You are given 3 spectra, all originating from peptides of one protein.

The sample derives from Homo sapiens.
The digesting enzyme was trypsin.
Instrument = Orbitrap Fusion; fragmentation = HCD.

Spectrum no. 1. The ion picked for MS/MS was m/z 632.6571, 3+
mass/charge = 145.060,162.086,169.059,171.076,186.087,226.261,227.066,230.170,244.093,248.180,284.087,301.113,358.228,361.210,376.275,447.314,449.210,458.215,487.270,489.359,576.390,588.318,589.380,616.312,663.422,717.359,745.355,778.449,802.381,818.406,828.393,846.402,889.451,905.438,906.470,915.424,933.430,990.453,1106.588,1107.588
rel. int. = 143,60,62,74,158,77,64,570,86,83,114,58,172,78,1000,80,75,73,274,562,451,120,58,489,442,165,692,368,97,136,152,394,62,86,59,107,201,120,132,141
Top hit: (+229.16)-QEEETSGQDSSLK(+229.16), probability 0.99
Annotated peaks:
mz,ion
145.060,int(SG)
186.087,int(GQ)
230.170,tag ion
244.093,int(QD)
301.113,int(GQD)
358.228,b1
376.275,y1
487.270,b2
489.359,y2
576.390,y3
588.318,a3
616.312,b3
663.422,y4
717.359,a4
745.355,b4
778.449,y5
818.406,a5
828.393,b5-H2O
846.402,b5
905.438,a6
915.424,b6-H2O
933.430,b6
990.453,b7

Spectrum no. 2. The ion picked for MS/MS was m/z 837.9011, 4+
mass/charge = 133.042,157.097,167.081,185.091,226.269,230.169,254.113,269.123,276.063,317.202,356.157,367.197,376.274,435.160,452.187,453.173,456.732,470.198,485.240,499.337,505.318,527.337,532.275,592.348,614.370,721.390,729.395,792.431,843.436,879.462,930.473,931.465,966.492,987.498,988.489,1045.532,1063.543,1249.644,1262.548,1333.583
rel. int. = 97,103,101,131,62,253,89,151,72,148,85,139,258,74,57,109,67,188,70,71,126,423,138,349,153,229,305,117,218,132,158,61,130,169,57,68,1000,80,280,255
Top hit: (+229.16)-SPISDNSGC(+57.02)DAPGNSNPSLSVPSSAESEK(+229.16), probability 0.99
Annotated peaks:
mz,ion
133.042,immonium C(cam)
157.097,int(PS-CO)
167.081,int(PS-H2O)
185.091,int(PS)
230.169,tag ion
269.123,int(PGN)
276.063,int(C(+57.02)D)
317.202,b1
356.157,int(PGNS)
376.274,y1
470.198,int(PGNSN)
499.337,a3
505.318,y2
527.337,b3
532.275,y8++
592.348,y3
614.370,b4
721.390,y4
729.395,b5
792.431,y5
843.436,b6
879.462,y6
930.473,b7
931.465,y16++
966.492,y7
987.498,b8
1045.532,y8-H2O
1063.543,y8
1249.644,y10
1262.548,b10
1333.583,b11

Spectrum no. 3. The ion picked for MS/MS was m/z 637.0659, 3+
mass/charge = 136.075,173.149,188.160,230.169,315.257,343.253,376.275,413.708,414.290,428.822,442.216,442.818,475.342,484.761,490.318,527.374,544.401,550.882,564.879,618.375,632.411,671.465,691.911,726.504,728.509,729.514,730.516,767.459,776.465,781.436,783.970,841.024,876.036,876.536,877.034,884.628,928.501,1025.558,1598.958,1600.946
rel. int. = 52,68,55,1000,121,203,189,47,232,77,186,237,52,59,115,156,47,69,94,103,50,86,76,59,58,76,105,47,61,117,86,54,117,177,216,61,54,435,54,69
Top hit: (+229.16)-LAIK(+229.16)PFYQNK(+229.16), probability 0.99
Annotated peaks:
mz,ion
136.075,immonium Y
230.169,tag ion
315.257,a1
343.253,b1
376.275,y1
414.290,b2
442.818,b4++
490.318,y2
527.374,b3
564.879,b6++
618.375,y3
691.911,y7++
767.459,b9++
781.436,y4
783.970,y9++
884.628,b4
928.501,y5
1025.558,y6

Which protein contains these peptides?
Protein SCAF11 (SCAF11, Q99590).

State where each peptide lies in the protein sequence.
SPISDNSGCDAPGNSNPSLSVPSSAESEK (338-366), QEEETSGQDSSLK (1179-1191), LAIKPFYQNK (1389-1398).

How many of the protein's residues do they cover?
Of 1463 residues, they cover 52 (4%).